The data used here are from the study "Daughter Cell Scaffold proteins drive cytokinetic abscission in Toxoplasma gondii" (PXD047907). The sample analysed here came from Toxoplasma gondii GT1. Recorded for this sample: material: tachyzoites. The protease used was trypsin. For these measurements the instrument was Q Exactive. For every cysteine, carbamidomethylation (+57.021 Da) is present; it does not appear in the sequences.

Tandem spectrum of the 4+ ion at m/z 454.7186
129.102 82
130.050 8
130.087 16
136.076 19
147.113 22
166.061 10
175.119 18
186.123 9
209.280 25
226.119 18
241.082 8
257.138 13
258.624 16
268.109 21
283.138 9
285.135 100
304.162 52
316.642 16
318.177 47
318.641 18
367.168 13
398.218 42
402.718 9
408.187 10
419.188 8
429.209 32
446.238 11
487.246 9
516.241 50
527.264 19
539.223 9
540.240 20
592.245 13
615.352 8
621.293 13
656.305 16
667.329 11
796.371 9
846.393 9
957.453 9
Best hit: FHIEEEGKGVDEQGNK [high, 99%]
Modifications: none
Molecular formula: C77H118N22O29
Bond coverage: 9 of 15
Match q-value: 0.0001
Residues whose order the peaks leave open: F1-H2, E6-K8, G9-D11, G14-N15
Annotated peaks:
129.102: y1-H2O
130.087: y1-NH3
147.113: y1
186.123: GK internal
257.138: a2
285.135: b2
318.177: y3
398.218: b3
429.209: y4-NH3
446.238: y4
527.264: b4
621.293: b11++
656.305: b5
846.393: y8